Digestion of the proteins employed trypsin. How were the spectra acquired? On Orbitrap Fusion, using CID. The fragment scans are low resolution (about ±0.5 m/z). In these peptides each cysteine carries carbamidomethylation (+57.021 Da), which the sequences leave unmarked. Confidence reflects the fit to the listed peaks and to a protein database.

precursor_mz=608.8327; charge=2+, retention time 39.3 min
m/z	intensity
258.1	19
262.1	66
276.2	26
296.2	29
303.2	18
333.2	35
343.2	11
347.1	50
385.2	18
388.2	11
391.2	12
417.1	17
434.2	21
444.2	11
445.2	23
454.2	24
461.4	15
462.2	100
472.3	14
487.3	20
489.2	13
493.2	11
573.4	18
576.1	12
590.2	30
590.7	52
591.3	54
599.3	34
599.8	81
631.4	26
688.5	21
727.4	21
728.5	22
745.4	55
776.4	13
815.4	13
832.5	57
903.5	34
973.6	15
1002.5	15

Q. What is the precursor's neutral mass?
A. 1215.651 Da, calculated as (m/z − 1.00728) × 2.

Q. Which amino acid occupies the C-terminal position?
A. That is arginine (R).

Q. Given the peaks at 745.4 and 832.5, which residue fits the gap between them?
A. The step is 87.1; serine (S) has residue mass 87.0 and matches it.

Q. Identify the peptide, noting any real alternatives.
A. LTVASGGGATVGAR
Confidence in the match: confident, 99%
Next best: none in contention

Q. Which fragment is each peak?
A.
y3 +GAR 303.2
y7 631.4
y8 +G 688.5
y9 +G 745.4
y10 +S 832.5
y11 +A 903.5
y12 +V 1002.5
b5 472.3
b10 815.4
y9-H2O 727.4
b3-H2O 296.2
b5-H2O 454.2
b4 or y4-NH3 385.2
p-H2O^2+ 599.8

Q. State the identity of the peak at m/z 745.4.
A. m/z 745.4 represents y9, namely the last 9 residues (GGGATVGAR), charge 1+.